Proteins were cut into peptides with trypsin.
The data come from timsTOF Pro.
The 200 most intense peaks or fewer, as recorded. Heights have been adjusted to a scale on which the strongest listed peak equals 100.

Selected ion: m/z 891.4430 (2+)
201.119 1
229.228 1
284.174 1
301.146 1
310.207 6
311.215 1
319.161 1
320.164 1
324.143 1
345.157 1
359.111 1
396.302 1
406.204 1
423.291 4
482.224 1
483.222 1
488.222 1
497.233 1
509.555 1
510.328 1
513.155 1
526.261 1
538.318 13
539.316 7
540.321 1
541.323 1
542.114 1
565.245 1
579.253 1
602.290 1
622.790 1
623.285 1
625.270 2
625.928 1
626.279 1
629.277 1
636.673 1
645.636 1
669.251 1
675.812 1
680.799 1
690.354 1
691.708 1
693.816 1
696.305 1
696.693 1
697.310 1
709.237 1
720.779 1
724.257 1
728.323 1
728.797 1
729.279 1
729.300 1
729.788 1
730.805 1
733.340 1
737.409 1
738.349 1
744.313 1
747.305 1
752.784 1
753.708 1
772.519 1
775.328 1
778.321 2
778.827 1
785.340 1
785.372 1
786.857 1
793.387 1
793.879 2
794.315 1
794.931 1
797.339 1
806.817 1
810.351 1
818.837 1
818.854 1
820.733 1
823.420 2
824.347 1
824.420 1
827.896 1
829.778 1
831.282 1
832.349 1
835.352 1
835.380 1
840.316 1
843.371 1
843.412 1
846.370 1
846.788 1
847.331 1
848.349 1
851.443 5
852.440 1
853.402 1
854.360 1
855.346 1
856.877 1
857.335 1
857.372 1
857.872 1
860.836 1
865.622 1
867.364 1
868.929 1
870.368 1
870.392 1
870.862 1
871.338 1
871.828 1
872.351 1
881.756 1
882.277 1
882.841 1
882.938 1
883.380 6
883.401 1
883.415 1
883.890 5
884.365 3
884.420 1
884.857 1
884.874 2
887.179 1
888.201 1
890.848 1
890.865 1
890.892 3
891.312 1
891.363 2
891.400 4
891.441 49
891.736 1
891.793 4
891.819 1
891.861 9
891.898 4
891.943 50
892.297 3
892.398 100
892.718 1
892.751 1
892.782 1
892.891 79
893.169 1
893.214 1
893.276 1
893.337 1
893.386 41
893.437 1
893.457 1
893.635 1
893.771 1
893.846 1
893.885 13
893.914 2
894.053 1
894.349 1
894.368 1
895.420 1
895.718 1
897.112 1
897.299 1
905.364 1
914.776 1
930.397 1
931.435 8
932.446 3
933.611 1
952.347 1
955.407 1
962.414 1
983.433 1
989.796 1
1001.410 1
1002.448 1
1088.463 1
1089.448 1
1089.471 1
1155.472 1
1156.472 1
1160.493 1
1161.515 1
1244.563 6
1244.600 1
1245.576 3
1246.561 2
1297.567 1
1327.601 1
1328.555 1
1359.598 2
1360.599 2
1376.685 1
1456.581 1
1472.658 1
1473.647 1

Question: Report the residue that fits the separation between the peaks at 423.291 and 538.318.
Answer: The step is 115.027; aspartate (D) has residue mass 115.027 and matches it.

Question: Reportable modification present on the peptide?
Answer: No modifications to list.

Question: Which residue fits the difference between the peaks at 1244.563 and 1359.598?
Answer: The difference is 115.035, which corresponds to aspartate (D), residue mass 115.027.

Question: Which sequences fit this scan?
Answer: PVILDPTDPTNNVSGDK, secure, 99%

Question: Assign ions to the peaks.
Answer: 301.146 y3-H2O | 310.207 b3 | 319.161 y3 | 423.291 b4 | 488.222 y5-NH3 | 526.261 internal-PTNNV | 538.318 b5 | 539.316 b5 iso1 | 540.321 b5 iso2 | 565.245 y11-H2O^2 | 622.790 y12^2 | 728.323 y14-NH3^2 | 733.340 y7 | 793.387 y15^2 | 851.443 b8 | 852.440 b8 iso1 | 882.938 parent-NH3^2 | 891.441 parent^2 | 931.435 y9 | 932.446 y9 iso1 | 1244.563 y12 | 1245.576 y12 iso1 | 1359.598 y13 | 1360.599 y13 iso1 | 1376.685 b13 | 1472.658 y14